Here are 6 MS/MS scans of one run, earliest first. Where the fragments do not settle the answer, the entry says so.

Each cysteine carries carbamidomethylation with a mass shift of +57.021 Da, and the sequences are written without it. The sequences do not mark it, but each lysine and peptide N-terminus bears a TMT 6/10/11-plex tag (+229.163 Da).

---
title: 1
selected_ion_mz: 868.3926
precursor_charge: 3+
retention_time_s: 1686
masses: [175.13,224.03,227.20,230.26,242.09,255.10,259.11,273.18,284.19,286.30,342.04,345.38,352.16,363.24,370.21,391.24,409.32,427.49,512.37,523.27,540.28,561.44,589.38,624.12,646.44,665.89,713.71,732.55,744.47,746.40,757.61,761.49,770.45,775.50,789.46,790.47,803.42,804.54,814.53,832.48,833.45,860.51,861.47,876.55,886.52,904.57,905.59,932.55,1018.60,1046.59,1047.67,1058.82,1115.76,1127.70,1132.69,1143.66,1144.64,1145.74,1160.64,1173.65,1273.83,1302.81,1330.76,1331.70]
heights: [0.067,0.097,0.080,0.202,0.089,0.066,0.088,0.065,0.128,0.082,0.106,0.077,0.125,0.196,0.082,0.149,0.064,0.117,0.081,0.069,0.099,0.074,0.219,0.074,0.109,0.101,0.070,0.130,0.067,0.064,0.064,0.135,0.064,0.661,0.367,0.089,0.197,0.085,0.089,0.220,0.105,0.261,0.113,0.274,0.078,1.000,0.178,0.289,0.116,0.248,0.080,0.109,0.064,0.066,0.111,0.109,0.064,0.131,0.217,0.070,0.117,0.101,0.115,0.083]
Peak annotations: 175.13 is y1, 391.24 is y3, 732.55 is y6, 789.46 is y7, 860.51 is y8, 1046.59 is y10, 1160.64 is y11, 1058.82 is y21++, 1115.76 is y23++, 589.38 is b5, 646.44 is b6, 775.50 is b7, 904.57 is b8, 1145.74 is b11, 757.61 is b7-H2O, 886.52 is b8-H2O, 1127.70 is b11-H2O, 713.71 is b14-H2O++, 770.45 is b15-H2O++, 561.44 is a5, 876.55 is a8, 665.89 is y13++ or b13++, 1273.83 is b12 or y12, 1330.76 is y13 or b13, 790.47 is y7 iso1, 861.47 is y8 iso1, 905.59 is b8 iso1, 1047.67 is y10 iso1
Best candidate: SGGGTGEEPGSQGLNGEAGPEDS[Formyl]TR - 70%; SGGGTGEEPGSQGLNGEAGPEDST[Formyl]R - 5%; other - 25%
Too few site-determining ions to place the modification firmly.
Precursor neutral mass: 2602.156 Da

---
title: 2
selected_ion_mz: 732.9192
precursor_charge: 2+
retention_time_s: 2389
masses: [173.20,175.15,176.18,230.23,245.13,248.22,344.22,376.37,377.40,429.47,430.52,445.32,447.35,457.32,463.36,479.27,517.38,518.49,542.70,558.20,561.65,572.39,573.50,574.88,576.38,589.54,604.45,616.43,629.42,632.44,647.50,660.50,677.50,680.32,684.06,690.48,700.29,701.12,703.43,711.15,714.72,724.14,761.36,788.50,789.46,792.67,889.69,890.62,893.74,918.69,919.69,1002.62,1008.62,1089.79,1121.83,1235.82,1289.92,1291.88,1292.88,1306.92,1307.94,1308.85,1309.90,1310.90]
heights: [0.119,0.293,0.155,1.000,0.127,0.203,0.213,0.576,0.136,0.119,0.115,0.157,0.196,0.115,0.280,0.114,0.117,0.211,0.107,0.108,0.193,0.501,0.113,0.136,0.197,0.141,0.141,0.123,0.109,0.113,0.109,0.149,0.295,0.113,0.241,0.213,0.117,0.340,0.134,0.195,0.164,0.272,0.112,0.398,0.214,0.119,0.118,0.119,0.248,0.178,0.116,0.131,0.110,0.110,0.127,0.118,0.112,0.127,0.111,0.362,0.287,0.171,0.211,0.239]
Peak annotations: 376.37 is y1, 463.36 is y2, 576.38 is y3, 677.50 is y4, 792.67 is y5, 447.35 is y6++, 1008.62 is y7, 561.65 is y8++, 344.22 is b1, 457.32 is b2, 572.39 is b3, 788.50 is b5, 1002.62 is b7, 445.32 is y2-H2O, 660.50 is y4-NH3, 724.14 is parent-H2O++, 377.40 is y1 iso1, 573.50 is b3 iso1, 789.46 is b5 iso1
Best candidate: NLDTDTISK - 99%
Elemental formula: C57[13C]8H111N13[15N]2O22; Monoisotopic mass: 1463.8237 Da; Precursor neutral mass: 1463.824 Da; Order not shown by the fragments: none

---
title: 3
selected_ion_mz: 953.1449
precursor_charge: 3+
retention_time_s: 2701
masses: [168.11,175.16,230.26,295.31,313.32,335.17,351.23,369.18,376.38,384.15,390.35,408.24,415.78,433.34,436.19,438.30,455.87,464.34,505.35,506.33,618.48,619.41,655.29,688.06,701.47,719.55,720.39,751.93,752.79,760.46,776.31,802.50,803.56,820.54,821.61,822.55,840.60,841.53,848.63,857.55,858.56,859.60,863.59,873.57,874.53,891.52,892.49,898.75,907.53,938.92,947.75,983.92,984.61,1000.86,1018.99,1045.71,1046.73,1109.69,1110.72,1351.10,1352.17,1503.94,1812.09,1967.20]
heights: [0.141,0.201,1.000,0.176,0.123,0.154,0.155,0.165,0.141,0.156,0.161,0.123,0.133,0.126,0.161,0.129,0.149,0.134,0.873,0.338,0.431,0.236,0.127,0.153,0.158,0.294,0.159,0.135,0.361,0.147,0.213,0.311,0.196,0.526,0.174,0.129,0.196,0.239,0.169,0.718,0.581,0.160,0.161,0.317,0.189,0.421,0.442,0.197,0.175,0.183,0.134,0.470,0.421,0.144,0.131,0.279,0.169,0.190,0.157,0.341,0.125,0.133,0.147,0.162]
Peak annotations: 175.16 is y1, 335.17 is y2, 168.11 is y2++, 436.19 is y3, 760.46 is y6, 857.55 is y7, 688.06 is y9++, 751.93 is y10++, 1812.09 is y13, 983.92 is y15++, 1018.99 is y16++, 390.35 is b1, 505.35 is b2, 618.48 is b3, 719.55 is b4, 820.54 is b5, 891.52 is b6, 1045.71 is b8, 1000.86 is b14++, 840.60 is y7-NH3, 701.47 is b4-H2O, 802.50 is b5-H2O, 873.57 is b6-H2O, 863.59 is a6, 506.33 is b2 iso1, 720.39 is b4 iso1, 803.56 is b5-H2O iso1, 821.61 is b5 iso1, 874.53 is b6-H2O iso1, 1046.73 is b8 iso1
Best candidate: CDITTAPGPPDQCKPPQVTCR via the M+1 peak - 85%; other - 15%
Elemental formula: C114[13C]8H200N32[15N]2O38S3; Monoisotopic mass: 2855.4134 Da; Precursor neutral mass: 2856.413 Da (M+1 peak); Order not shown by the fragments: P7-G8, P9-D11, C13-K14, P16-V18

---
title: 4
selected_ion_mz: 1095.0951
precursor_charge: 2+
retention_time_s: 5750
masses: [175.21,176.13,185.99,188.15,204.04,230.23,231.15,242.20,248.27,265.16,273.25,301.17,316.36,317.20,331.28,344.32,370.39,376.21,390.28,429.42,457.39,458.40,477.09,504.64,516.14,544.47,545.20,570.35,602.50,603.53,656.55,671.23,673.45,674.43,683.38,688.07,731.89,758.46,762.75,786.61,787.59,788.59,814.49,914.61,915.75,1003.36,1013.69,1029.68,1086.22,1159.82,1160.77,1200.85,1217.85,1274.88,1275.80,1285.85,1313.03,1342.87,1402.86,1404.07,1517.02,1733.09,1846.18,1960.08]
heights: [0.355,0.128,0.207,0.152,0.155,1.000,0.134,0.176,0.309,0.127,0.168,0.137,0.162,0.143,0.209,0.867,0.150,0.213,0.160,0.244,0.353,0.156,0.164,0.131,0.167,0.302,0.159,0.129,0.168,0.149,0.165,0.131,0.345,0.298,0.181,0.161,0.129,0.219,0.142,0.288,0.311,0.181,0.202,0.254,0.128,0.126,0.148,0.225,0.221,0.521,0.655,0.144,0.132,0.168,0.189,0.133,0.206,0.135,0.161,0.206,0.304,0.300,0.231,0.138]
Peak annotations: 175.21 is y1, 390.28 is y3, 602.50 is y5, 1159.82 is y10, 1274.88 is y11, 1402.86 is y12, 344.32 is b1, 457.39 is b2, 544.47 is b3, 673.45 is b4, 786.61 is b5, 914.61 is b6, 1029.68 is b7, 1217.85 is b9, 656.55 is b4-NH3, 316.36 is a1, 429.42 is a2, 758.46 is y13++ or a5, 915.75 is b6 iso1
Best candidate: NLSELQDTSLQQLVSQR via the M+1 peak - 98%
Elemental formula: C89[13C]4H159N26[15N]O33; Monoisotopic mass: 2187.1698 Da; Precursor neutral mass: 2188.176 Da (M+1 peak); Order not shown by the fragments: T8-S9, L10-Q12, L13-V14, S15-Q16

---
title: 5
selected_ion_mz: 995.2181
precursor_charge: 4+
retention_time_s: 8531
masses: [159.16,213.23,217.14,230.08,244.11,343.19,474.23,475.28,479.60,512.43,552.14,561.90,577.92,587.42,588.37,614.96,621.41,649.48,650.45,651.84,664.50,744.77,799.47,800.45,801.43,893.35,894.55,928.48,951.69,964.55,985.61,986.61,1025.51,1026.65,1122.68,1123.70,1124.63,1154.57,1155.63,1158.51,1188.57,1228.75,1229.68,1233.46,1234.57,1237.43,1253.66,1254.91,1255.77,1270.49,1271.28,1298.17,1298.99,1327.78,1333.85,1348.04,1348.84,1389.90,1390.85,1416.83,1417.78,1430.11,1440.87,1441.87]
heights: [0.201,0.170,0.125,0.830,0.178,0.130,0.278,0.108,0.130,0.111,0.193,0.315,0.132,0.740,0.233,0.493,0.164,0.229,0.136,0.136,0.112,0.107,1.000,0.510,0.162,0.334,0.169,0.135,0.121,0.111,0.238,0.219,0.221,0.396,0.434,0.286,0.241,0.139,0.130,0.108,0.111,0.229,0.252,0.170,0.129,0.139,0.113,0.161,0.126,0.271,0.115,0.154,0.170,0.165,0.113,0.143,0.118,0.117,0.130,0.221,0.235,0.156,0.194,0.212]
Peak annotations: 230.08 is y2, 928.48 is y8, 1025.51 is y9, 1122.68 is y10, 561.90 is y10++, 587.42 is b3, 799.47 is b5, 985.61 is b6, 1228.75 is b8, 614.96 is b8++, 1327.78 is b9, 1440.87 is b10, 1233.46 is b18++, 213.23 is y2-NH3, 474.23 is y4 or b2, 159.16 is imm W, 588.37 is b3 iso1, 800.45 is b5 iso1, 1123.70 is y10 iso1, 1441.87 is b10 iso1
Best candidate: DELPDWNEVLPPWDREEDEVYPPGPYHPFPN - 90%
Elemental formula: C182[13C]4H254N41[15N]O56; Monoisotopic mass: 3976.8423 Da; Precursor neutral mass: 3976.843 Da; Order not shown by the fragments: D1-L3, P4-D5, N7-E8, P11-D18, E19-Y21, G24-F29, P30-N31

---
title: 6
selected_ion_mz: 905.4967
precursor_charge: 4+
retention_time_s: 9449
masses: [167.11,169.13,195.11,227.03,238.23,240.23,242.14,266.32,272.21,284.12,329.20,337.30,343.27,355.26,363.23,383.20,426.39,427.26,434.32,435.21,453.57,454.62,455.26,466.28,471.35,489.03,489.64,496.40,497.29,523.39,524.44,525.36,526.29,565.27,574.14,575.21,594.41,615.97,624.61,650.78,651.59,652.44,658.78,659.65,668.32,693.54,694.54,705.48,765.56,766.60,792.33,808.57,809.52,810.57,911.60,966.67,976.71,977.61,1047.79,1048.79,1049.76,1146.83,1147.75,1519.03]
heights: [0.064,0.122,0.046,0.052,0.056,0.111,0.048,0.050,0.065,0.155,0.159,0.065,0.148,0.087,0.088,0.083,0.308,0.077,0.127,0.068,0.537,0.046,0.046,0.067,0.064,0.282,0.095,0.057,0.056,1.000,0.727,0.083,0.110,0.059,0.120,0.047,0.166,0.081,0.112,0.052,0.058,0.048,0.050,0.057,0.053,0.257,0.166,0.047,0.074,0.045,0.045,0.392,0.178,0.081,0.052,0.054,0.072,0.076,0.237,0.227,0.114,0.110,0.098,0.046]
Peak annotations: 329.20 is y4, 426.39 is y5, 523.39 is y6, 343.27 is b1, 693.54 is b5, 808.57 is b6, 453.57 is b7++, 976.71 is b8, 489.03 is b8++, 1047.79 is b9, 1146.83 is b10, 574.14 is b10++, 624.61 is b11++, 705.48 is y8-NH3, 594.41 is y7 or b4, 427.26 is y5 iso1, 809.52 is b6 iso1, 1147.75 is b10 iso1
Best candidate: LPPGVDPAAVTSALSPEGVLSIQAAPASAQAPPPAAA - 90%
Elemental formula: C159[13C]4H265N40[15N]O51; Monoisotopic mass: 3617.9508 Da; Precursor neutral mass: 3617.958 Da; Order not shown by the fragments: P2-V5, S12-A31, P34-A37

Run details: The sample was prepared from Homo sapiens. Proteolysis was carried out with trypsin. Instrument: Orbitrap Fusion, HCD. Fragment m/z values are accurate only to about 0.5.